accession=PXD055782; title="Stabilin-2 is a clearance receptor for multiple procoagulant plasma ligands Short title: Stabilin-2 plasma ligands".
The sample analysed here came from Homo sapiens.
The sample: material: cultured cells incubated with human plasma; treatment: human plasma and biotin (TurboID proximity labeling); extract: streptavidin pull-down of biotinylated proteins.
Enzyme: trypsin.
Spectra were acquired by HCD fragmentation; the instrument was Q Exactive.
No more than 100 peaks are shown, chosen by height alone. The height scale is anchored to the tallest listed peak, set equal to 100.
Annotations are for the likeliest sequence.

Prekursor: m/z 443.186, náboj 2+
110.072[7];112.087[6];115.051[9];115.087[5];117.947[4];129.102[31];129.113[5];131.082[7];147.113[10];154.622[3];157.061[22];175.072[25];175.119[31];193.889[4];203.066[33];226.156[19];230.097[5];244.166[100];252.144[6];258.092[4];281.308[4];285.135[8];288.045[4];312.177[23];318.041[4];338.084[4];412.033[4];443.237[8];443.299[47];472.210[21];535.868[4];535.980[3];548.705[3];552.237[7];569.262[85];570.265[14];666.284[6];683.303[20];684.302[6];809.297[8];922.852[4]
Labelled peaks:
ion	m/z
imm(H)	110.072
imm(R-NH3)	112.087
imm(R)	129.113
a2	175.072
y1	175.119
b2	203.066
internal PC[Carbamidomethyl]-CO	230.097
internal PC[Carbamidomethyl]	258.092
y4++	285.135
y2	312.177
y3	472.210
y4-NH3	552.237
y4	569.262
y4 M+1	570.265
y5-NH3	666.284
y5	683.303
y5 M+1	684.302
Likeliest peptide: SDNPC[Carbamidomethyl]HR
Confidence in the match: very high, 99%
Modified residues: carbamidomethylation on C5; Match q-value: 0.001; Species: Homo sapiens; Order taken from the database: S1-D2